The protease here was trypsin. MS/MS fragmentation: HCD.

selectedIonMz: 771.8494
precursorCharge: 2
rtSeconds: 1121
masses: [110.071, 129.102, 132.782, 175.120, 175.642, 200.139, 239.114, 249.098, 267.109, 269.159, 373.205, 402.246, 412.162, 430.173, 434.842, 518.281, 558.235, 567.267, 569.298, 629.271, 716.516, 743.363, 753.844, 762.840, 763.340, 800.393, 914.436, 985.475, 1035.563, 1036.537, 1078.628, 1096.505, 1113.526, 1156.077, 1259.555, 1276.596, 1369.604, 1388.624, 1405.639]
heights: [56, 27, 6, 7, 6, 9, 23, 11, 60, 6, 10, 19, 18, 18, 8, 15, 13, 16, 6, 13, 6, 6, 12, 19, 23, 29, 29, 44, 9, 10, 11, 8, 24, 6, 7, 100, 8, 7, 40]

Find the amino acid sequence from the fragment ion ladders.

Since the precursor at m/z 771.8494 has charge 2+, its neutral mass is 1541.684 Da.

In the y series, reading runs from the C-terminus and begins at water plus a proton (19.018):
y1 175.120: +156.102 = R
y3 402.246: +227.126 = a gap consistent with A + R, or L/I + N, or Q + V
y 743.363: +341.117 = an unresolved gap
y 800.393: +57.030 = G
y 914.436: +114.043 = N
y 985.475: +71.039 = A
y 1113.526: +128.051 = Q
y 1276.596: +163.070 = Y
y 1405.639: +129.043 = E
MH+ exceeds the last y ion by 137.05, corresponding to H

The b ladder begins at 1.007 (a proton) and is read from the N-terminus:
b2 267.109: +266.102 = a gap consistent with E + H
b3 430.173: +163.064 = Y
b4 558.235: +128.062 = Q
b5 629.271: +71.036 = A

That gives HEYQANG[gap 341.117][gap 227.126]R; these steps do not settle the rest.

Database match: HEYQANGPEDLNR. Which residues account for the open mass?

341.117 = PED (calculated 341.122)
227.126 = LN (calculated 227.127)
Whole peptide: calculated 1541.686 Da, measured 1541.684.

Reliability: near certain, 99%
Fragment assignments: 175.120 (y1 +R), 402.246 (y3 +LN), 743.363 (y6 +PED), 800.393 (y7 +G), 914.436 (y8 +N), 985.475 (y9 +A), 1113.526 (y10 +Q), 1276.596 (y11 +Y), 1405.639 (y12 +E), 267.109 (b2 +HE), 430.173 (b3 +Y), 558.235 (b4 +Q), 629.271 (b5 +A), 1096.505 (y10-NH3), 1388.624 (y12-NH3), 249.098 (b2-H2O), 412.162 (b3-H2O), 239.114 (a2), 762.840 (p-H2O^2), 763.340 (p-NH3^2), 110.071 (imm(H))